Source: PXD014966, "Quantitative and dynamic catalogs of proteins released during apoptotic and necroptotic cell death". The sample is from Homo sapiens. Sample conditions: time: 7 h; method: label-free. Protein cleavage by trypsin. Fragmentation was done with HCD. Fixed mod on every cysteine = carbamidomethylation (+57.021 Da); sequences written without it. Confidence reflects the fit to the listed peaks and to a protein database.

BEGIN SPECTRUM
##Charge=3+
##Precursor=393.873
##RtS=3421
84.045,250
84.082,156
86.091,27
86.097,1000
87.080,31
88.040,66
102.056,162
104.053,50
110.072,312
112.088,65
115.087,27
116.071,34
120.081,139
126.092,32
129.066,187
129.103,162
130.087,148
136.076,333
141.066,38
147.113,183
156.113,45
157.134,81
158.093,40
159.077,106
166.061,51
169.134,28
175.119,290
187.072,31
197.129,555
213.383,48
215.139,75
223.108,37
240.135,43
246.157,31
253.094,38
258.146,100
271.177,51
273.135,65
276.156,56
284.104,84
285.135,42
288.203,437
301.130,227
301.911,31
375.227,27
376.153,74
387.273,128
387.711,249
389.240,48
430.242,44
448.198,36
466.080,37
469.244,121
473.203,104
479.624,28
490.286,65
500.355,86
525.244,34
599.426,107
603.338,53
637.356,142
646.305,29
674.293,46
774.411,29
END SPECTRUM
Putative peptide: EIYHFTLEK (99%)
Formula: C56H82N12O16; Matched intensity: 55%; Bond coverage: 7 of 8; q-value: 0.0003; Protein match: COP9 signalosome complex subunit 4 (COPS4, Q9BT78); Taxon: Homo sapiens; Measured neutral mass: 1178.597 Da; Stretches of unproven order: E1-I2
Identified fragments: 84.045: Imm-E-H2O; 84.082: Imm-K-NH3; 86.097: Imm-L/I; 102.056: a1; 110.072: Imm-H; 120.081: Imm-F; 129.103: y1-H2O; 130.087: y1-NH3; 136.076: Imm-Y; 147.113: y1; 215.139: a2; 258.146: y2-H2O; 273.135: internal YH-CO; 276.156: y2; 285.135: internal HF; 301.130: internal YH; 387.711: y6++; 389.240: y3; 448.198: internal YHF; 469.244: y7++; 490.286: y4; 525.244: b4-H2O; 637.356: y5; 774.411: y6